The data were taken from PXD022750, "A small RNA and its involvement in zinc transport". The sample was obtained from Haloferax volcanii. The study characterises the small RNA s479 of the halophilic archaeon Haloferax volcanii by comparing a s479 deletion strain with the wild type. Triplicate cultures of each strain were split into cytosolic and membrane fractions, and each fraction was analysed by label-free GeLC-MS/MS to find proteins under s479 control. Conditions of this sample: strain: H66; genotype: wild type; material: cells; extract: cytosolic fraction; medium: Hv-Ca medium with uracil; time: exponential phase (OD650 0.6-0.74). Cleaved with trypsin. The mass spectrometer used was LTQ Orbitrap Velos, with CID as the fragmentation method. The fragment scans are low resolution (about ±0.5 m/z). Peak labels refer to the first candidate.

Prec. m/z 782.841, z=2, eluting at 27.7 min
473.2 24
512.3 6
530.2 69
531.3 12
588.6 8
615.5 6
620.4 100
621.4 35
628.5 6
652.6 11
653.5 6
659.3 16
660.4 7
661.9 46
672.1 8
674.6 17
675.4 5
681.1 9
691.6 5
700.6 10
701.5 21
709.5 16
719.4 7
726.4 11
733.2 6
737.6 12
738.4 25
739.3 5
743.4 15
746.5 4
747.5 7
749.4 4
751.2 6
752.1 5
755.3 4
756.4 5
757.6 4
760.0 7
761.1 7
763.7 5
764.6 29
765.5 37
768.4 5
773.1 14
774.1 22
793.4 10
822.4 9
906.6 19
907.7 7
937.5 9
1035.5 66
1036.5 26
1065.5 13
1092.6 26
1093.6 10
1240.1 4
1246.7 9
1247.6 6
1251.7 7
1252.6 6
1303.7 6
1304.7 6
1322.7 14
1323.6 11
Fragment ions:
  530.2 y7
  1035.5 b9
  661.9 y14^2
  1036.5 b9+i
  1092.6 b10
  473.2 y6
  774.1 prec-H2O^2
  906.6 b8
  709.5 b15^2
  659.3 y8
  743.4 b7
  1322.7 y14
  1065.5 y11
  531.3 y7+i
  1323.6 y14+i
  726.4 b7-NH3 or y15^2
  1093.6 b10+i
  681.1 b14^2
  937.5 y10
  822.4 y9
  1246.7 b12
  1251.7 y13
  907.7 b8+i
  660.4 y8+i
  1247.6 b12+i
  1303.7 b13
  628.5 b6
  1252.6 y13+i
  512.3 y7-H2O
Interpretation: IEAGEKDYEGPGGGGE
Confidence: very high
Not ruled out: n/a
Modifications: none; Matched intensity: 53%; Bond coverage: 12 of 15; Order taken from the database: I1-E2, G4-E5, P11-G12